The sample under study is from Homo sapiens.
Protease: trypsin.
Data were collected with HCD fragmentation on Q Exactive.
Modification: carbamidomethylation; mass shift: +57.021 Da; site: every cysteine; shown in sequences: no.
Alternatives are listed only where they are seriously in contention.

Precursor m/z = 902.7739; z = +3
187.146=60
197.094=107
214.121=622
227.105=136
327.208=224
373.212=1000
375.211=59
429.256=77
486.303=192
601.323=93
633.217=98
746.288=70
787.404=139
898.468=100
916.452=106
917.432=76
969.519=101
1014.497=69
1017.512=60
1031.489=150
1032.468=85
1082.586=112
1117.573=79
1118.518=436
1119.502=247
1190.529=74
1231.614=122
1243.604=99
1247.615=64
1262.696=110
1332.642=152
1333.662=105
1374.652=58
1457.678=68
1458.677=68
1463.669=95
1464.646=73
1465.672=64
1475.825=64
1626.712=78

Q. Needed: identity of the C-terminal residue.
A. K (lysine).

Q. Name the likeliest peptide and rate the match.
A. VNLFTDFDKYMTISDEWDIPEK
Reliability: 99%

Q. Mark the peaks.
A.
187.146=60 unknown
197.094=107 b2-NH3
214.121=622 b2
227.105=136 int(PE)
327.208=224 b3
373.212=1000 y3
375.211=59 unknown
429.256=77 unknown
486.303=192 y4
601.323=93 y5
633.217=98 unknown
746.288=70 unknown
787.404=139 y6
898.468=100 unknown
916.452=106 y7
917.432=76 unknown
969.519=101 unknown
1014.497=69 unknown
1017.512=60 unknown
1031.489=150 y8
1032.468=85 unknown
1082.586=112 unknown
1117.573=79 unknown
1118.518=436 y9
1119.502=247 unknown
1190.529=74 y19++
1231.614=122 y10
1243.604=99 b10
1247.615=64 unknown
1262.696=110 unknown
1332.642=152 y11
1333.662=105 unknown
1374.652=58 b11
1457.678=68 b12-H2O
1458.677=68 b12-NH3
1463.669=95 y12
1464.646=73 unknown
1465.672=64 unknown
1475.825=64 unknown
1626.712=78 y13